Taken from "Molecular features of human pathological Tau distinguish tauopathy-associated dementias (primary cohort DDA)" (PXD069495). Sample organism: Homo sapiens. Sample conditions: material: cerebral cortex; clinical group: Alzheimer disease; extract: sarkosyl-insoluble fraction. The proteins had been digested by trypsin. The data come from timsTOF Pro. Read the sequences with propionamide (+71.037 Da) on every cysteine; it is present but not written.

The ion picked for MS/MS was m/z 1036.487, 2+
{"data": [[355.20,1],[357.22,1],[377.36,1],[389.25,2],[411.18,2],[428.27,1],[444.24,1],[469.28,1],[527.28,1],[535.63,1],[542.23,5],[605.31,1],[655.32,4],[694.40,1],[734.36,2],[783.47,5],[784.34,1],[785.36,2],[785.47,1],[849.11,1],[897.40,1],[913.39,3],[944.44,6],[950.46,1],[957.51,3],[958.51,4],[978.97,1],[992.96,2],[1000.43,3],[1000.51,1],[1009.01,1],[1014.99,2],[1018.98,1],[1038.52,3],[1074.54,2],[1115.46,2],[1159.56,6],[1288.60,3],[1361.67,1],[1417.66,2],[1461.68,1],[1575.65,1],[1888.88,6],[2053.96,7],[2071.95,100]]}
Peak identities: 2071.95 p | 1159.56 y10 | 944.44 y16++ | 783.47 y7 | 542.23 b5 | 655.32 b6 | 957.51 y8 | 913.39 b8 | 1288.60 y11 | 1000.43 b9 | 992.96 y17++ | 389.25 y3 | 1115.46 b10 | 1417.66 y12 | 784.34 b7
Proposed peptide: SPPEMLEESDCPSPLELK, confident, 99%
PTMs: only the fixed ones | Chemical formula: C88H142N20O33S2 | Theoretical neutral mass: 2070.9490 Da | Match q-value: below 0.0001 | Source protein: Dual specificity calcium/calmodulin-dependent 3',5'-cyclic nucleotide phosphodiesterase 1B (PDE1B, Q01064) | Location: 7-24 | Species: Homo sapiens